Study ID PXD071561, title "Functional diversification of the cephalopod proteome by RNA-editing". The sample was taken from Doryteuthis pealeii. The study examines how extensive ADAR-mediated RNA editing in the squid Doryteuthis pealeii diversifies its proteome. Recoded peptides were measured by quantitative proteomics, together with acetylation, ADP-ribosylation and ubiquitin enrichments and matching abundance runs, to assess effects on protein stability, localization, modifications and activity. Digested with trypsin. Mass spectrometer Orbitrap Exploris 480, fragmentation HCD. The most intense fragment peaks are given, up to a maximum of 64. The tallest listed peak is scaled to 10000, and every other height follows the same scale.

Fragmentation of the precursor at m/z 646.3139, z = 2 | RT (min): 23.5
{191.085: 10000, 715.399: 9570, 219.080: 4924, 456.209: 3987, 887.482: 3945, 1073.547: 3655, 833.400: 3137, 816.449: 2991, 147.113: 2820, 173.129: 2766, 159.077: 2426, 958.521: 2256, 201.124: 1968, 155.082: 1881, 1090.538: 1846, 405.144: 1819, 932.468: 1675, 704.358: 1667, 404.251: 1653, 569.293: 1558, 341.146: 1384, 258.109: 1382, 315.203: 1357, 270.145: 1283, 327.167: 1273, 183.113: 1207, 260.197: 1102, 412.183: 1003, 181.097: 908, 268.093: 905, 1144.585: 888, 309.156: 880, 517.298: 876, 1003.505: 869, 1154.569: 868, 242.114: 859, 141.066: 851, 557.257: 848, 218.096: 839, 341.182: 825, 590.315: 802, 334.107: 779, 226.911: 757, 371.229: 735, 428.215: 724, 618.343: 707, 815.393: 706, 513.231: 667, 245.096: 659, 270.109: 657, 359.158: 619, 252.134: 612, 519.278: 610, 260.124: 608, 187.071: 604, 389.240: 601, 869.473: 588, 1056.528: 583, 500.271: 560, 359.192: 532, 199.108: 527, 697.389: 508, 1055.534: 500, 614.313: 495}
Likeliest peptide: M[Oxidation]AN[Deamidated]AATPTQEIK [very high, 99%]
Elemental formula: C53H90N14O21S
Calculated monoisotopic mass: 1290.6126 Da
Precursor mass error: +0.5 ppm
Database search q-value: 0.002
From protein: Sodium/calcium exchanger regulatory protein 1 (C4N147)
Protein positions: 33-44
Neutral mass: 1290.613 Da
Order taken from the database: none
Matched peaks: 147.113 (y1), 155.082 (b2-CH4SO), 159.077 (internal-AN[Deamidated]-CO), 181.097 (internal-TP-H2O), 187.071 (internal-AN[Deamidated]), 191.085 (a2), 199.108 (internal-TP), 219.080 (b2), 252.134 (internal-ATP-H2O), 258.109 (internal-QE), 260.197 (y2), 270.109 (b3-CH4SO), 270.145 (internal-ATP), 309.156 (internal-PTQ-H2O), 327.167 (internal-PTQ), 334.107 (b3), 341.146 (b4-CH4SO), 341.182 (internal-AATP), 359.158 (internal-TQE), 371.229 (y3-H2O), 389.240 (y3), 405.144 (b4), 412.183 (b5-CH4SO), 428.215 (internal-TPTQ), 456.209 (internal-PTQE), 500.271 (y4-NH3), 513.231 (b6-CH4SO), 517.298 (y4), 569.293 (internal-PTQEI), 614.313 (parent-CH4SO++), 618.343 (y5), 697.389 (y6-H2O), 715.399 (y6), 816.449 (y7), 869.473 (y8-H2O), 887.482 (y8), 958.521 (y9), 1055.534 (y10-H2O), 1056.528 (y10-NH3), 1073.547 (y10), 1144.585 (y11)